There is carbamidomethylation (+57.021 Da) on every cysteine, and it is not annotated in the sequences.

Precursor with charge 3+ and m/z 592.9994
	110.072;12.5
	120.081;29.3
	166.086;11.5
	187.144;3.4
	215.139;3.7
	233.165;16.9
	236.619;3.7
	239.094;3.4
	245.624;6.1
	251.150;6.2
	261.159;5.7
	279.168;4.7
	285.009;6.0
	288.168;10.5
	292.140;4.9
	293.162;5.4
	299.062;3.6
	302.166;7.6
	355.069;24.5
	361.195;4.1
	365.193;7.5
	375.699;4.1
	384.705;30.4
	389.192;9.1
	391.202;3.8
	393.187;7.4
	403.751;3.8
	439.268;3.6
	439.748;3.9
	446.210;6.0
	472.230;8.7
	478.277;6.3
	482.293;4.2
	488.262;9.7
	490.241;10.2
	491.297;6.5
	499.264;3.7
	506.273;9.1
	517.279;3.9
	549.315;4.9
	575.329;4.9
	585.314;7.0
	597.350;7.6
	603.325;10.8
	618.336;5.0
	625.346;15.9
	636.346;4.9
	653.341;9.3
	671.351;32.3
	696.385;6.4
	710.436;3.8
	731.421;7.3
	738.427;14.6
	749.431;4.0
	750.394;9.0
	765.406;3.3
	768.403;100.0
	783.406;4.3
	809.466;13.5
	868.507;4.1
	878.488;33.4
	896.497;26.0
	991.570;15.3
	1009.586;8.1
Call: LFNLHLASLPPGHTLF - 0.99
Formula: C86H129N21O20
Theoretical neutral mass: 1775.9723 Da
Stretches of unproven order: L1-F2, N3-H5, P11-G12, H13-T14
Labelled peaks: immonium H 110.072; immonium F 120.081; y1 166.086; internal TL-CO 187.144; internal TL 215.139; a2 233.165; internal LH 251.150; b2 261.159; y2 279.168; internal PGH 292.140; internal NLH 365.193; y7-H2O++ 375.699; y7++ 384.705; internal PPGH 389.192; internal PGHT 393.187; b8-H2O++ 439.748; internal NLHL 478.277; internal PPGHT 490.241; y4-H2O 499.264; internal PGHTL 506.273; y4 517.279; a5 597.350; internal PPGHTL 603.325; b5 625.346; y12-H2O++ 636.346; y6-H2O 653.341; y6 671.351; a6 710.436; b6 738.427; y7-H2O 750.394; y7 768.403; b7 809.466; a8 868.507; b8-H2O 878.488; b8 896.497; b9-H2O 991.570; b9 1009.586

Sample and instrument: The sample analysed here came from Homo sapiens. Peptide fragmentation: HCD.